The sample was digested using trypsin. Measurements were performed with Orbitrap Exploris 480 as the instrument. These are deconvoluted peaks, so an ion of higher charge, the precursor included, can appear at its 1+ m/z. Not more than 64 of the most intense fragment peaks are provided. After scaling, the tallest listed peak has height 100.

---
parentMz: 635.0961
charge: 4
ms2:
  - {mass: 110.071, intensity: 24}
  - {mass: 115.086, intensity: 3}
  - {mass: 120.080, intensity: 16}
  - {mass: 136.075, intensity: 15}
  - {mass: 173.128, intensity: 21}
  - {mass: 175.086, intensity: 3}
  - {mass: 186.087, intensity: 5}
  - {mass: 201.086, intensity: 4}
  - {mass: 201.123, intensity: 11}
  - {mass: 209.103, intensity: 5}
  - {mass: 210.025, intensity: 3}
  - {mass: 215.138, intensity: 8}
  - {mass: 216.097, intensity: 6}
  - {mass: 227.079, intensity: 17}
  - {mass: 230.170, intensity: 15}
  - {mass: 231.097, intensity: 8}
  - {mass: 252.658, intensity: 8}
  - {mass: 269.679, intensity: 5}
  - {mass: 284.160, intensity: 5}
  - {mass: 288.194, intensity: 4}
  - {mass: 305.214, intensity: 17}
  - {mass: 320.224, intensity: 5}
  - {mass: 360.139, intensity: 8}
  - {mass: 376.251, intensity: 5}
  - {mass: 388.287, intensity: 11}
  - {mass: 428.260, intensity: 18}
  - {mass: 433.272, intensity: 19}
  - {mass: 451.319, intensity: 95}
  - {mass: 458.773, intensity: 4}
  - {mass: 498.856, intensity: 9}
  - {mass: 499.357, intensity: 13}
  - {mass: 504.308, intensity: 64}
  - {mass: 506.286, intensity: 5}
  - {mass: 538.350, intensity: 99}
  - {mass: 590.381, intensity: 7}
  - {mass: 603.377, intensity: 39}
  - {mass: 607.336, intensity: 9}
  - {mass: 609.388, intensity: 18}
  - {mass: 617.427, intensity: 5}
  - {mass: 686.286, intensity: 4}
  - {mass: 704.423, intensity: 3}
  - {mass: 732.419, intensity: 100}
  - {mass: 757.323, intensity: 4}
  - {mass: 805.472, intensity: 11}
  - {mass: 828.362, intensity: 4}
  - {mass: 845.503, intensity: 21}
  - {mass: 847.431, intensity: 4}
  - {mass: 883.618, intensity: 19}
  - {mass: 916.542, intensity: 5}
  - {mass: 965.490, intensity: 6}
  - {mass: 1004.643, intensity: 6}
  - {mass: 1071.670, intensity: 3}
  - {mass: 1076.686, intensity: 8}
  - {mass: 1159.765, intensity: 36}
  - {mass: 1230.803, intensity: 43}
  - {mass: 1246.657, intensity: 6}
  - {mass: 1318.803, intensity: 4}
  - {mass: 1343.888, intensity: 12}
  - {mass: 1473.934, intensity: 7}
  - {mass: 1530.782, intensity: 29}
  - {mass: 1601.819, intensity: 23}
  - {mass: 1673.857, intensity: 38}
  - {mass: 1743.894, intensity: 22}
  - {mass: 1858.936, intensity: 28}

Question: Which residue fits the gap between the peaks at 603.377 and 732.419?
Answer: With a residue mass of 129.043, glutamate (E) matches the gap of 129.042.

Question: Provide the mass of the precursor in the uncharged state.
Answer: The calculation (m/z − 1.00728) × 4 returns 2536.355 Da.

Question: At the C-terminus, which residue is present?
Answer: Lysine, symbol K.

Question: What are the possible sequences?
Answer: (+304.21)-QAVELAESNFHAAANAASK(+304.21) (99%)

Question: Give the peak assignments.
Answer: 451.319 is y1, 538.350 is y2, 269.679 is y2++, 609.388 is y3, 433.272 is b1, 504.308 is b2, 603.377 is b3, 732.419 is b4, 845.503 is b5, 916.542 is b6, 1246.657 is b9, 1530.782 is b11, 1601.819 is b12, 1743.894 is b14, 704.423 is a4, 186.087 is internal AN, 201.086 is internal AE, 209.103 is internal HA, 110.071 is immonium H, 120.080 is immonium F, 305.214 is tag ion

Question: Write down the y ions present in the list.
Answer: y1, y2 and y3.

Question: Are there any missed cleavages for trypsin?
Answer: No missed sites.

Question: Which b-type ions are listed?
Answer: b1, b2, b3, b4, b5, b6, b9, b11, b12 and b14.